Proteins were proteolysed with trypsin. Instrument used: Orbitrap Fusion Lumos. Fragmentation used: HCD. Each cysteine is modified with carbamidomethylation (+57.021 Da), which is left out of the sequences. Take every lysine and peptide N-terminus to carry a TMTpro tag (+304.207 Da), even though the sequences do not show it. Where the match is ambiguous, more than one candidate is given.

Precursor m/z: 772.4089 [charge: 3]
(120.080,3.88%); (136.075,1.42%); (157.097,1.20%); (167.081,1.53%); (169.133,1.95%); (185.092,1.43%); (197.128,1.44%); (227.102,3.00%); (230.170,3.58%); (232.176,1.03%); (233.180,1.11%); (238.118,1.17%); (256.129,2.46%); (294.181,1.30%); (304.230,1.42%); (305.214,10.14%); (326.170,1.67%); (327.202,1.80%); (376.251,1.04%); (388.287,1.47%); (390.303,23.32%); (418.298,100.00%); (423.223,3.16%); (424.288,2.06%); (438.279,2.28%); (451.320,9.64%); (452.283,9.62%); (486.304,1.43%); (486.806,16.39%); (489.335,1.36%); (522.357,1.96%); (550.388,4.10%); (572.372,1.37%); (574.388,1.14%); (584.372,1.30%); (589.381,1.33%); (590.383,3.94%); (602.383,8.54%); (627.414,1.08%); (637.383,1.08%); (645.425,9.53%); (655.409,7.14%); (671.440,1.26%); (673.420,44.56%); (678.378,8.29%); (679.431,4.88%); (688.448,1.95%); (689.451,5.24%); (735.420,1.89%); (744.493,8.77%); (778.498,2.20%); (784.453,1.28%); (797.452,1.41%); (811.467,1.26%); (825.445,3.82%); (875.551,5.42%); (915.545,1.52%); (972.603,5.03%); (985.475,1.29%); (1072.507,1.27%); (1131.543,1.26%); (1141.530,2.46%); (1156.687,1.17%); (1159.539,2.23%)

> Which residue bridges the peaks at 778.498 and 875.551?
Gap 97.053: proline (P), residue mass 97.053.

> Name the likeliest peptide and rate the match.
  FPEFCSSPSPPVEVK, almost certain, 99%

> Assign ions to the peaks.
120.080 → imm(F)
294.181 → internal PPV
305.214 → whole tag
326.170 → internal PVE
423.223 → internal PPVE
424.288 → a1
438.279 → y5++
451.320 → y1
452.283 → b1
486.806 → y6++
550.388 → y2
678.378 → b3
679.431 → y3
778.498 → y4
797.452 → a4
825.445 → b4
875.551 → y5
972.603 → y6
985.475 → b5
1072.507 → b6
1131.543 → a7
1141.530 → b7-H2O
1156.687 → y8
1159.539 → b7

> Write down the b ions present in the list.
b1, b3, b4, b5, b6 and b7.

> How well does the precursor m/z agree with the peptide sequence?
m/z calculated: 772.4128. Resulting error: -5.0 ppm.